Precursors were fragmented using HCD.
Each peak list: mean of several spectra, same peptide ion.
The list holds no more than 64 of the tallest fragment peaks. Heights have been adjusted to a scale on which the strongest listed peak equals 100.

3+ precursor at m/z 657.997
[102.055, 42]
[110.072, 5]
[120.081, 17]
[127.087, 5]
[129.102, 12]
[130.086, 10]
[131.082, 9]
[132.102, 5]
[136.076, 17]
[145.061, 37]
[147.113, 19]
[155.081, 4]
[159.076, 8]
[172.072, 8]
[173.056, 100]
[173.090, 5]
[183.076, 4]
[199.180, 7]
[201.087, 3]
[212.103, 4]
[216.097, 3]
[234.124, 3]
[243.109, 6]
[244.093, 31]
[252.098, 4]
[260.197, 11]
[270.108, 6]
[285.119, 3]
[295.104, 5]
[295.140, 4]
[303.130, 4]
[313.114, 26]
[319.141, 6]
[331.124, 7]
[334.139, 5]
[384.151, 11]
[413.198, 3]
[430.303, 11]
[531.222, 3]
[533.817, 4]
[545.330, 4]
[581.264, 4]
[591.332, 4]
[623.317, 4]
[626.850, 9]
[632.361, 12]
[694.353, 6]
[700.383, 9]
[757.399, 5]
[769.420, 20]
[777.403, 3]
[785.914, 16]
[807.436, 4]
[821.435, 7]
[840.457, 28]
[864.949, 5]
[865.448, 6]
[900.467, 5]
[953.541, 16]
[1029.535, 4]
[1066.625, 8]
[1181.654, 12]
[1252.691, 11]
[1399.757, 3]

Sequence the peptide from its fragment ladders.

The precursor at m/z 657.997 with charge 3+ has a neutral mass of 1970.969 Da.

y series, C-terminal end first, starting from the mass of water plus a proton (19.018):
y1 147.113: +128.095 = K
y2 260.197: +113.084 = L/I
y4 430.303: +170.106 = a gap (could be A + V, or G + L/I, in either order)
y5 545.330: +115.027 = D
y6 632.361: +87.031 = S
y7 769.420: +137.059 = H
y8 840.457: +71.037 = A
y9 953.541: +113.084 = L/I
y10 1066.625: +113.084 = L/I
y11 1181.654: +115.029 = D
y12 1252.691: +71.037 = A
y13 1399.757: +147.066 = F
Between the last y ion and the whole peptide (MH+): 572.22 = a gap of unknown composition

The b ladder begins at 1.007 (a proton) and is read from the N-terminus:
b? 173.056: +172.049 = a gap (could be D + G, in either order)
b? 244.093: +71.037 = A
b? 331.124: +87.031 = S

From b 331.124, y 1399.757 and the neutral mass: 242.10 = a gap (could be N + Q, in either order)

Result: <gap 172.049>AS<gap 242.10>FADLLAHSD<gap 170.106>LK, incomplete where a mass is shown. L stands for leucine or isoleucine, which have the same mass.

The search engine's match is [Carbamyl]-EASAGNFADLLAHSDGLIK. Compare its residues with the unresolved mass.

[Carbamyl]-E accounts for the 172.049 gap (calc. 172.048).
AGN accounts for the 242.10 gap (calc. 242.102).
GL accounts for the 170.106 gap (calc. 170.106).
Whole peptide: calculated 1970.970 Da, measured 1970.969.

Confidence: 99%
Fragment matches:
ion	m/z
b1	173.056
immonium E	102.055
a1	145.061
b2	244.093
y8	840.457
b3-18	313.114
y7	769.420
y1	147.113
immonium F	120.081
y9	953.541
y15^2+	785.914
y6	632.361
y1-18	129.102
y11	1181.654
y12	1252.691
y4	430.303
y2	260.197
b4-18	384.151
y1-17	130.086
y12^2+	626.850
y13^2+	700.383
internal AS-28	131.082
y10	1066.625
internal GN	172.072
internal AS	159.076
y16^2+	821.435
b3	331.124
internal GNF	319.141
internal AGN	243.109
y17^2+ isotope	865.448
y14^2+	757.399
y17^2+	864.949
internal FAD	334.139
y18^2+	900.467
immonium H	110.072
y11^2+	591.332
y10^2+	533.817
y5	545.330
a3	303.130
y13	1399.757
a2	216.097
y15-17^2+	777.403